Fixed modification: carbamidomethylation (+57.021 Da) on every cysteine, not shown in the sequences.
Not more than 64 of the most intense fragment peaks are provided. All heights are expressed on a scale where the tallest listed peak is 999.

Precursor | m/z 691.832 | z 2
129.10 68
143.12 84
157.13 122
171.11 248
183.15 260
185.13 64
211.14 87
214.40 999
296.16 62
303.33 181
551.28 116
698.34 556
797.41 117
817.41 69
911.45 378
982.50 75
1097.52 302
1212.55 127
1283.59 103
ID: VADN[Deamidated]ANVFSTSTR (prob. 98%)
Chemical formula: C57H91N17O23; Matched intensity: 52%; Source protein: Aconitate hydratase B (acnB, B9L6J0)
Identified fragments: 143.12 -> a2 | 171.11 -> b2 | 551.28 -> y5 | 698.34 -> y6 | 797.41 -> y7 | 911.45 -> y8 | 982.50 -> y9 | 1097.52 -> y10 | 1212.55 -> y11 | 1283.59 -> y12

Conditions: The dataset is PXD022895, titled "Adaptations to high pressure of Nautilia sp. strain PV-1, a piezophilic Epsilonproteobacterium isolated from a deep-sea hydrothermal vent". The sample was obtained from Nautilia sp. PV-1. Sample details: strain: PV-1; material: cells; genome: NZ_CP026530. Proteolytic enzyme: trypsin. Tandem mass spectra were obtained on Q Exactive HF.